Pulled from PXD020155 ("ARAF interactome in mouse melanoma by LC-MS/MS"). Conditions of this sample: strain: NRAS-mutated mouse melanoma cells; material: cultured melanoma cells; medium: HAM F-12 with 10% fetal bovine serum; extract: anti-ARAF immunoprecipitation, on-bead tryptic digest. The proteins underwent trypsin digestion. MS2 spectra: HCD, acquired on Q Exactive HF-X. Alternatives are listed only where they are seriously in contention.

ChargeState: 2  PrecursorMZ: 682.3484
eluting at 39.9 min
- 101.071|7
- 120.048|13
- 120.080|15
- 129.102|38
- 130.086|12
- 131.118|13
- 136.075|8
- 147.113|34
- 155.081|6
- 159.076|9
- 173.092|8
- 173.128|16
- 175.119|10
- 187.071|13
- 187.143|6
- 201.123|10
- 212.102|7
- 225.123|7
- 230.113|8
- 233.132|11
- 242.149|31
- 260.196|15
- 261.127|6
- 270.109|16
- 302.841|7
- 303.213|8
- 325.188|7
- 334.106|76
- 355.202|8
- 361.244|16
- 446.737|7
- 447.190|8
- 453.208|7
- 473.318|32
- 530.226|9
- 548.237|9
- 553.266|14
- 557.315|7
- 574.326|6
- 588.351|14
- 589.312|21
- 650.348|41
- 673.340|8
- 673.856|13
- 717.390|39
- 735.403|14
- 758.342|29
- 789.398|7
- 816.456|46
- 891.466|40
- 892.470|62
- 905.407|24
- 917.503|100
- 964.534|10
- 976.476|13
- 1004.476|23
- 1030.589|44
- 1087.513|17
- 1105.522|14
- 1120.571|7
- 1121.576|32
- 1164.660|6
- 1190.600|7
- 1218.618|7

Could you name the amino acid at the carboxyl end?
Lysine [K].

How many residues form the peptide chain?
Residues: 12.

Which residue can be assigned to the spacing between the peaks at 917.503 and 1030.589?
Gap 113.086: leucine or isoleucine (L/I), residue mass 113.084.

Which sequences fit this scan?
DAM[+15.9949]ITVEDGIRK - firm, 99%

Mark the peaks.
129.102 = y1-H2O, 130.086 = y1-NH3, 147.113 = y1, 159.076 = a2, 173.128 = int TV-CO, 187.071 = b2, 201.123 = int TV, 233.132 = int M[+15.9949]I-CO, 261.127 = int M[+15.9949]I, 270.109 = b3-CH4SO, 303.213 = y2, 334.106 = b3, 447.190 = b4, 473.318 = y4, 530.226 = b5-H2O, 548.237 = b5, 557.315 = y10-CH4SO^2, 588.351 = y5, 589.312 = y10^2, 650.348 = prec-CH4SO^2, 673.340 = prec-H2O^2, 717.390 = y6, 758.342 = b7-H2O, 816.456 = y7, 917.503 = y8, 1030.589 = y9
Another precursor seems to contribute: RTAAENDFVTLK [z=2] - 260.196 = y2, 361.244 = y3, 905.407 = b8, 1004.476 = b9, 1105.522 = b10